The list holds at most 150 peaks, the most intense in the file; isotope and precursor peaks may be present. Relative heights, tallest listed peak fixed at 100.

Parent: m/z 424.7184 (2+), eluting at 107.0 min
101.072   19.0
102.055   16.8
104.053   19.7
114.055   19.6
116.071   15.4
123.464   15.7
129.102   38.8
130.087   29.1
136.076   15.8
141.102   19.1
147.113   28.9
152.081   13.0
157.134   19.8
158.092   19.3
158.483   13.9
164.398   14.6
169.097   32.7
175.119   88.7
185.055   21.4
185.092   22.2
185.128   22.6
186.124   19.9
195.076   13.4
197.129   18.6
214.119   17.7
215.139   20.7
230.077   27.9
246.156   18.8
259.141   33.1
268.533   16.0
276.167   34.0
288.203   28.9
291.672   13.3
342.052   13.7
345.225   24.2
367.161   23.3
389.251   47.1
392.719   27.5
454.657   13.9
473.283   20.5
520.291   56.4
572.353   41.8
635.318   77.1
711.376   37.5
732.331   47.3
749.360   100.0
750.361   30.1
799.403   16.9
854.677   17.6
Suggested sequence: VNDMITR
Certainty: secure
Formula: C34H61N11O12S
Mass error: +0.1 ppm
Order not fixed by the main ion series: none
Peak labels: 104.053 [immonium M]; 158.092 [y_1-NH3]; 175.119 [y_1]; 186.124 [a_2]; 197.129 [internal-IT-H2O]; 214.119 [b_2]; 215.139 [internal-IT]; 230.077 [internal-ND]; 259.141 [y_2-NH3]; 276.167 [y_2]; 389.251 [y_3]; 520.291 [y_4]; 635.318 [y_5]; 732.331 [y_6-NH3]; 749.360 [y_6]; 750.361 [y_6 13C]

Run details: The sample under study is from Brugia malayi. Worm lysis in SDS/DTT, FASP trypsin digestion, optional Fbs1-GYR N-glycopeptide enrichment, PNGase F deglycosylation in 18O water; nanoLC C18 (Aurora 25 cm) 180 min gradient, Q Exactive, top-10 stepped-energy HCD, technical triplicates. Recorded for this sample: material: whole worms; time: adult male; treatment: PNGase F deglycosylation in 18O water; extract: total tryptic peptides (no enrichment). Proteolysis: trypsin. The instrument was Q Exactive.